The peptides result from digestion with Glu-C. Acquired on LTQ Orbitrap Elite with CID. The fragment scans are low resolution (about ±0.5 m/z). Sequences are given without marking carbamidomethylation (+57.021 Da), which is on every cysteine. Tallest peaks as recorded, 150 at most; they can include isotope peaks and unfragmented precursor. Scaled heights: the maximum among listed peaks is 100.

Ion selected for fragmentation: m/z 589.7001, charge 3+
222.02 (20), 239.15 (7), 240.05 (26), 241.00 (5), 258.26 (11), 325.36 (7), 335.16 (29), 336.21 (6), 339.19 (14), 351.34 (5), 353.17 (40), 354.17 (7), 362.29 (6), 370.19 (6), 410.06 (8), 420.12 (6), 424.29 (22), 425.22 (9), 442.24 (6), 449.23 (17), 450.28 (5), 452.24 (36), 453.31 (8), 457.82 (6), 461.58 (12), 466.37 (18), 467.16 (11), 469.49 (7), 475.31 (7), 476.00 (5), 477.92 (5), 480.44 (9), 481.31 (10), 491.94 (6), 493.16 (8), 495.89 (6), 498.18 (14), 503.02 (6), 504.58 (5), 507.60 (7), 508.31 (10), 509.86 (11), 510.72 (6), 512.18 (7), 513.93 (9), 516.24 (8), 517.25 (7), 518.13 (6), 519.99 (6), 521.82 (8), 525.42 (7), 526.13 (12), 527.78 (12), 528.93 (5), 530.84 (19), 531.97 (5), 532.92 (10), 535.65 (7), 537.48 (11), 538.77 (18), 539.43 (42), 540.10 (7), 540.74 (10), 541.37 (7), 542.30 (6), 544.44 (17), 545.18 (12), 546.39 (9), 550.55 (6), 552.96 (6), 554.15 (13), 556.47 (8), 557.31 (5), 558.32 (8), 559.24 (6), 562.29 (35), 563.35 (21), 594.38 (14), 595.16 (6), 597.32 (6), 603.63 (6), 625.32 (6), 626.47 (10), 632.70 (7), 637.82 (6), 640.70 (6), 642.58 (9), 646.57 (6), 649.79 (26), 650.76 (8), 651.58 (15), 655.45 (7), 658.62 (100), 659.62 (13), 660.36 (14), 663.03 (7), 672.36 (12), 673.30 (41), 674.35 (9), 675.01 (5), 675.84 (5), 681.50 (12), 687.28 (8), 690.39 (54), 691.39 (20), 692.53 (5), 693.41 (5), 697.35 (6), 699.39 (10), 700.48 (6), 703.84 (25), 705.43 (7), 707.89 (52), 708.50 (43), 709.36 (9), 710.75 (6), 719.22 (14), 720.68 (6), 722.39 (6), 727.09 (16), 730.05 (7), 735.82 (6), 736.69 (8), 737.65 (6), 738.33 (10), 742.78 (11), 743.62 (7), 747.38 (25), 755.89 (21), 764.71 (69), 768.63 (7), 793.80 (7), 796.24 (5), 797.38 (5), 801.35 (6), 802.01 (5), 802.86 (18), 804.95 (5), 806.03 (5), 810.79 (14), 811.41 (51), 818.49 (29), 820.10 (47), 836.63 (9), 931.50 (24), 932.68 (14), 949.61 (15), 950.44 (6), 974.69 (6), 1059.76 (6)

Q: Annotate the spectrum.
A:
  449.23 y4
  562.29 y5 +L
  690.39 y6 +Q
  818.49 y7 +K
  931.50 y8 +L
  658.62 y11++ +KQK
  707.89 y12++ +V
  764.71 y13++ +I
  240.05 b2 +[-17.0265]-QK
  353.17 b3 +I
  452.24 b4 +V
  949.61 b8
  539.43 b9++ +K
  660.36 b11++ +QL
  811.41 b14++ +SSQ
  672.36 y6-H2O
  673.30 y6-NH3
  335.16 b3-H2O
  424.29 a4
  466.37 y8++ or b8-H2O++
  594.38 y10++ or b10-H2O++
  354.17 b3 13C
  450.28 y4 13C
  453.31 b4 13C
  674.35 y6-NH3 13C
  932.68 y8 13C
  950.44 b8 13C

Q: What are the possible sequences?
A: [-17.0265]-QKIVKQKLKQLSSQK (secure, 99%)

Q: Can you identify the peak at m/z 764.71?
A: That peak, m/z 764.71, is y13++: the last 13 residues (IVKQKLKQLSSQK), charge 2+.

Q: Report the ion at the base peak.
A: Ion: y11++. m/z: 658.62. Corresponds to the last 11 residues (KQKLKQLSSQK), charge 2+.

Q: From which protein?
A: Large ribosomal subunit protein eL34A (rpl3401, O42846), residues 98 to 112.